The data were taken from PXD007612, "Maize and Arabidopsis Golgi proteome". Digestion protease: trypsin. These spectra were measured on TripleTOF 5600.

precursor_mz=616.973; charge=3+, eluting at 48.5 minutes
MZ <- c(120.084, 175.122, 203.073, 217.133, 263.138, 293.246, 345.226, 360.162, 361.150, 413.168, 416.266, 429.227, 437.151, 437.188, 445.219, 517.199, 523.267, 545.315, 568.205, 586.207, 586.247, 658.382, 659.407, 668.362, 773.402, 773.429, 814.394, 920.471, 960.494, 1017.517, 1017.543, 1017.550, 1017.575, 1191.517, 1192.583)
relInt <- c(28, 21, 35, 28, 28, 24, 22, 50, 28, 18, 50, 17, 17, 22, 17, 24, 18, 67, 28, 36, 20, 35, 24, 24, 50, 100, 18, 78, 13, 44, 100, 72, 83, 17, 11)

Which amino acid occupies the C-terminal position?
Arginine, R.

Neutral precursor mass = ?
1847.897 Da, obtained as 3 × (m/z − 1.00728).

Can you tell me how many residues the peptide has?
The peptide is 18 residues long.

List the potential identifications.
SDASSSSPLPFDIEAAVR 0.99

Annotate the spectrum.
F immonium = 120.084, y1 = 175.122, b2 = 203.073, y3 = 345.226, PFD internal = 360.162, b4 = 361.150, y4 = 416.266, b6-H2O = 517.199, y5 = 545.315, y6 = 658.382, y7 = 773.402, b9-H2O = 814.394, y8 = 920.471, y9 = 1017.543, b12 = 1191.517